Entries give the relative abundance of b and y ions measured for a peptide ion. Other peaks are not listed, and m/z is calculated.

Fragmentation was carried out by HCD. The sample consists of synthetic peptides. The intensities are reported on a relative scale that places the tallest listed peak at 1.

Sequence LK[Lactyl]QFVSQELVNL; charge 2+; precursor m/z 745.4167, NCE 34
peak 132.10 0.073 (y1)
peak 246.14 1.000 (y2)
peak 314.21 0.627 (b2)
peak 345.21 0.645 (y3)
peak 442.27 0.992 (b3)
peak 452.25 0.161 (b7++)
peak 458.30 0.151 (y4)
peak 516.77 0.130 (b8++)
peak 589.33 0.654 (b4)
peak 688.40 0.576 (b5)
peak 775.43 0.105 (b6)
peak 903.49 0.163 (b7)
peak 1032.54 0.540 (b8)

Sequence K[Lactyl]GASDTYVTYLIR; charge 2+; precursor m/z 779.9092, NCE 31
peak 175.12 0.679 (y1)
peak 258.14 0.300 (b2)
peak 288.20 0.081 (y2)
peak 329.18 0.441 (b3)
peak 401.29 0.059 (y3)
peak 416.21 0.065 (b4)
peak 498.24 0.058 (b9++)
peak 531.24 0.095 (b5)
peak 564.35 0.037 (y4)
peak 632.29 0.029 (b6)
peak 636.31 0.033 (b11++)
peak 651.34 0.004 (y11++)
peak 665.40 0.174 (y5)
peak 764.47 0.132 (y6)
peak 795.35 1.000 (b7)
peak 927.53 0.149 (y7)
peak 1028.58 0.162 (y8)
peak 1143.60 0.085 (y9)
peak 1230.64 0.221 (y10)
peak 1301.67 0.113 (y11)
peak 1358.70 0.122 (y12)

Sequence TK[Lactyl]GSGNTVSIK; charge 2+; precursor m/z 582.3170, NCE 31
peak 147.11 0.221 (y1)
peak 260.20 0.041 (y2)
peak 274.18 0.034 (y5++)
peak 302.17 0.332 (b2)
peak 309.15 0.007 (b6++)
peak 347.23 0.132 (y3)
peak 359.19 0.088 (b3)
peak 359.67 0.008 (b7++)
peak 403.22 0.004 (y8++)
peak 446.22 0.010 (b4)
peak 446.30 0.037 (y4)
peak 452.72 0.003 (b9++)
peak 531.79 0.102 (y10++)
peak 547.34 0.010 (y5)
peak 617.29 0.008 (b6)
peak 661.39 0.014 (y6)
peak 718.34 0.032 (b7)
peak 718.41 0.044 (y7)
peak 805.44 0.129 (y8)
peak 862.46 1.000 (y9)
peak 904.44 0.006 (b9)
peak 1017.52 0.006 (b10)
peak 1062.58 0.080 (y10)

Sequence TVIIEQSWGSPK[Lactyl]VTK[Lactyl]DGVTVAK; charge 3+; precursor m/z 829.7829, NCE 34
peak 147.11 0.223 (y1)
peak 201.12 0.984 (b2)
peak 218.15 0.429 (y2)
peak 314.21 0.660 (b3)
peak 317.22 0.141 (y3)
peak 418.27 0.398 (y4)
peak 427.29 0.139 (b4)
peak 445.25 0.041 (y8++)
peak 495.78 0.076 (y9++)
peak 556.33 0.078 (b5)
peak 574.36 0.470 (y6)
peak 684.39 0.042 (b6)
peak 689.38 0.504 (y7)
peak 693.90 0.771 (y12++)
peak 771.42 0.106 (b7)
peak 889.50 0.323 (y8)
peak 957.50 0.044 (b16++)
peak 957.50 0.044 (b8)
peak 990.55 1.000 (y9)
peak 1014.53 0.048 (b9)
peak 1089.61 0.722 (y10)
peak 1101.56 0.076 (b10)
peak 1289.73 0.141 (y11)
peak 1386.78 0.359 (y12)
peak 1473.82 0.052 (y13)
peak 1530.84 0.121 (y14)

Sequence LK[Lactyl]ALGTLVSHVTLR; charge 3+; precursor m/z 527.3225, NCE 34
peak 175.12 0.204 (y1)
peak 288.20 0.055 (y2)
peak 313.19 0.090 (y5++)
peak 314.21 0.359 (b2)
peak 356.71 0.118 (y6++)
peak 385.24 0.312 (b3)
peak 389.25 0.165 (y3)
peak 406.24 0.088 (y7++)
peak 462.78 0.070 (y8++)
peak 488.32 0.220 (y4)
peak 513.31 0.086 (y9++)
peak 541.82 0.255 (y10++)
peak 555.35 0.024 (b5)
peak 598.36 0.215 (y11++)
peak 625.38 0.344 (y5)
peak 633.88 0.217 (y12++)
peak 656.40 0.037 (b6)
peak 712.41 1.000 (y6)
peak 733.94 0.047 (y13++)
peak 769.48 0.018 (b7)
peak 811.48 0.545 (y7)
peak 924.56 0.258 (y8)
peak 1025.61 0.086 (y9)
peak 1082.63 0.377 (y10)
peak 1195.72 0.089 (y11)
peak 1266.75 0.016 (y12)

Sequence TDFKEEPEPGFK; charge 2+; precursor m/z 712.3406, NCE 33
peak 147.11 0.289 (y1)
peak 217.08 0.278 (b2)
peak 294.18 0.122 (y2)
peak 351.20 0.090 (y3)
peak 364.15 0.109 (b3)
peak 448.26 1.000 (y4)
peak 530.77 0.205 (y9++)
peak 604.30 0.150 (y10++)
peak 621.29 0.109 (b5)
peak 661.82 0.066 (y11++)
peak 674.35 0.457 (y6)
peak 750.33 0.148 (b6)
peak 803.39 0.200 (y7)
peak 932.44 0.540 (y8)
peak 976.43 0.096 (b8)
peak 1060.53 0.191 (y9)
peak 1207.60 0.075 (y10)

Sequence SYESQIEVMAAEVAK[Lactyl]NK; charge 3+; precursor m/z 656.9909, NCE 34
peak 147.11 0.735 (y1)
peak 251.10 0.484 (b2)
peak 261.16 0.831 (y2)
peak 461.27 0.638 (y3)
peak 532.31 1.000 (y4)
peak 631.38 0.585 (y5)
peak 760.42 0.687 (y6)
peak 831.46 0.493 (y7)
peak 902.49 0.568 (y8)
peak 1033.53 0.341 (y9)

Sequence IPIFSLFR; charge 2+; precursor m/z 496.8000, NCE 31
peak 175.12 0.071 (y1)
peak 211.14 0.559 (b2)
peak 261.66 0.001 (y4++)
peak 322.19 0.063 (y2)
peak 324.23 0.105 (b3)
peak 335.19 0.011 (y5++)
peak 391.73 0.020 (y6++)
peak 435.27 0.001 (y3)
peak 471.30 0.009 (b4)
peak 522.30 0.139 (y4)
peak 558.33 0.001 (b5)
peak 669.37 0.531 (y5)
peak 782.46 1.000 (y6)
peak 879.51 0.003 (y7)

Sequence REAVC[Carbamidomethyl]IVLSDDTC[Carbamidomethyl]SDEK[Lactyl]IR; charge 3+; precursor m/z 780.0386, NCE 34
peak 175.12 1.000 (y1)
peak 288.20 0.312 (y2)
peak 456.26 0.155 (b4)
peak 488.32 0.101 (y3)
peak 617.36 0.241 (y4)
peak 732.39 0.163 (y5)
peak 819.42 0.485 (y6)

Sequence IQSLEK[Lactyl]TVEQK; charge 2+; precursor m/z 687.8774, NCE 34
peak 147.11 0.181 (y1)
peak 242.15 0.467 (b2)
peak 275.17 0.162 (y2)
peak 329.18 0.183 (b3)
peak 404.21 0.153 (y3)
peak 442.27 0.019 (b4)
peak 503.28 0.181 (y4)
peak 571.31 0.029 (b5)
peak 604.33 0.289 (y5)
peak 631.34 0.081 (y10++)
peak 804.45 0.299 (y6)
peak 933.49 0.337 (y7)
peak 1046.57 0.216 (y8)
peak 1133.60 1.000 (y9)
peak 1261.66 0.051 (y10)